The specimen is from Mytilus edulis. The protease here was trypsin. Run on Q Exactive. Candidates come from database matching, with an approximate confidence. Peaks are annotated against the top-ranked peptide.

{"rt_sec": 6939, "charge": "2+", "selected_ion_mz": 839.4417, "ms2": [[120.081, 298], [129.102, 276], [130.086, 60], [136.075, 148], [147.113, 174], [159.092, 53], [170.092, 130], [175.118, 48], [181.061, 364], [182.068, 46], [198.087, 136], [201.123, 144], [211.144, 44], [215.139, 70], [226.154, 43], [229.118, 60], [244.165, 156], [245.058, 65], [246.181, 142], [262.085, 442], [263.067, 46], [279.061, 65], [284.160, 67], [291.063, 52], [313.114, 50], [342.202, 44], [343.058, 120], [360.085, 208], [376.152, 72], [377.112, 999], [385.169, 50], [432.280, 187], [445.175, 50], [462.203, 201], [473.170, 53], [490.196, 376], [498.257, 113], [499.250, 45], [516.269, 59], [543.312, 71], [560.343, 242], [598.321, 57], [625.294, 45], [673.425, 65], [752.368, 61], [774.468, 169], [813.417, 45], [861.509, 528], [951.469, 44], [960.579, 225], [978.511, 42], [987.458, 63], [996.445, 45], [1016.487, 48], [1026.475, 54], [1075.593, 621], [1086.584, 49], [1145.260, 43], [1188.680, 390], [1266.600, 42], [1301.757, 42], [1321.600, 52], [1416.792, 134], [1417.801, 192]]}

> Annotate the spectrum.
y1-H2O 129.102
y1-NH3 130.086
y1 147.113
b2-CH4SO 198.087
internal DL-CO 201.123
internal TI 215.139
internal DL 229.118
b2-NH3 245.058
y2 246.181
b2 262.085
internal M(+15.99)D 263.067
b3-CH4SO 313.114
internal DLL 342.202
b3-NH3 360.085
internal M(+15.99)DL 376.152
b3 377.112
y4 432.280
a4 462.203
b4-NH3 473.170
b4 490.196
y5-NH3 543.312
y5 560.343
y6 673.425
y7 774.468
y8 861.509
y9 960.579
y10 1075.593
y11 1188.680
y12 1301.757
y13 1416.792
y13 isotope 1417.801

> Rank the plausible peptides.
NM(+15.99)DLLDVSTIQSVVK
Probability correct: 99%
Alternatives: n/a

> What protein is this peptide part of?
Phosphonoacetaldehyde hydrolase (MEDL_19683, A0A8S3R7M8), residues 180 to 194.